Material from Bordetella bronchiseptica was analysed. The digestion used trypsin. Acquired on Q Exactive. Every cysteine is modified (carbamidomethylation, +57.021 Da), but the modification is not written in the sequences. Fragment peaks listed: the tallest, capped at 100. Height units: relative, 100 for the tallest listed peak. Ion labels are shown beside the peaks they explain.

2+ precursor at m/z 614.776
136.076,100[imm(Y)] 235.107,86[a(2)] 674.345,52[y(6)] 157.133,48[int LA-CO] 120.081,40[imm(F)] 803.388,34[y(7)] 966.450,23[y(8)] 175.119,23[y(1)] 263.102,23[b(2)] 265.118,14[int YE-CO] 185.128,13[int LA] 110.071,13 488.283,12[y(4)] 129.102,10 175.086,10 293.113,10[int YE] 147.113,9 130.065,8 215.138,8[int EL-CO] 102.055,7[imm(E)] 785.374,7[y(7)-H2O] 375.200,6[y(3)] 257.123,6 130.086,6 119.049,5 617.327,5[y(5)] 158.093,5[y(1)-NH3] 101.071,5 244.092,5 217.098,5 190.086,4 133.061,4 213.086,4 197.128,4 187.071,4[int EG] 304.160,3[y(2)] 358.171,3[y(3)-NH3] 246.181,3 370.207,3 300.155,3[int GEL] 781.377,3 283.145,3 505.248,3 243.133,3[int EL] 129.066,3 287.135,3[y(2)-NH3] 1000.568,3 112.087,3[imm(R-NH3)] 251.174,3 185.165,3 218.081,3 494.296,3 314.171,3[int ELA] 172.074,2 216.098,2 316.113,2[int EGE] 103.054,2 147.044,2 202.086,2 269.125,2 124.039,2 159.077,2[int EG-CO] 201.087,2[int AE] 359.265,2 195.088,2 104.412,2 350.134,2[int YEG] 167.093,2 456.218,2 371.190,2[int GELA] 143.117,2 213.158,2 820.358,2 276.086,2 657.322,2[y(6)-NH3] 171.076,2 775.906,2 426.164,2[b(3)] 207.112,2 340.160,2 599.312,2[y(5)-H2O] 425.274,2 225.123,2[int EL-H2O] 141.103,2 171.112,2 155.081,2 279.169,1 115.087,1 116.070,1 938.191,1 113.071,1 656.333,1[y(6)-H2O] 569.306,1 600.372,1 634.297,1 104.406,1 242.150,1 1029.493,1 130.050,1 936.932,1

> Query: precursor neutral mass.
1227.537 Da, where the mass equals 2 times (m/z − 1.00728).

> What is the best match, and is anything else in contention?
1. DFYEGELAER (99%)

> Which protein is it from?
Glutathione hydrolase proenzyme (ggt_3, A0ABR4RF43), residues 214 to 223.

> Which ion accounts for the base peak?
m/z 136.076 is labelled imm(Y), which refers to the immonium ion of tyrosine.

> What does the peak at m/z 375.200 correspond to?
Assignment for m/z 375.200: y(3), i.e. the last 3 residues (AER), charge 1+.

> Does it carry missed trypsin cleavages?
The peptide contains none.